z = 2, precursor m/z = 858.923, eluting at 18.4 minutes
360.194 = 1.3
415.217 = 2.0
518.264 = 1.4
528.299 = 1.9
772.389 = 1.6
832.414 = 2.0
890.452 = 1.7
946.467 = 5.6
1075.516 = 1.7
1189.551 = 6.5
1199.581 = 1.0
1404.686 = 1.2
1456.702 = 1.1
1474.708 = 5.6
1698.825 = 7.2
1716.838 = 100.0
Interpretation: LEATINEGGSNLSAGQR
Chance of being right: 99%
Calculated monoisotopic mass: 1715.8438 Da | Intensity explained: 92% | Cleavages seen: 8 of 16 | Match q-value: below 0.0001 | Source protein: Multidrug resistance-associated protein 1 (PDIGIT_LOCUS6457, A0A9W4UDL6) | Position in protein: 1412-1428 | Organism: Periconia digitata
What each peak is: 360.194 (y3), 518.264 (y5), 832.414 (y8), 946.467 (y10), 1075.516 (y11), 1189.551 (y12), 1474.708 (y15), 415.217 (b4), 528.299 (b5), 1199.581 (b12), 1456.702 (y15-H2O), 1716.838 (precursor)

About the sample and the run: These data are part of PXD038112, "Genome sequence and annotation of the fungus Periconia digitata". The material is from Periconia digitata. Sample conditions: strain: Y3 (CNCM I-4278); material: mycelium. Proteolysis was carried out with trypsin. Tandem mass spectra were obtained on timsTOF Pro.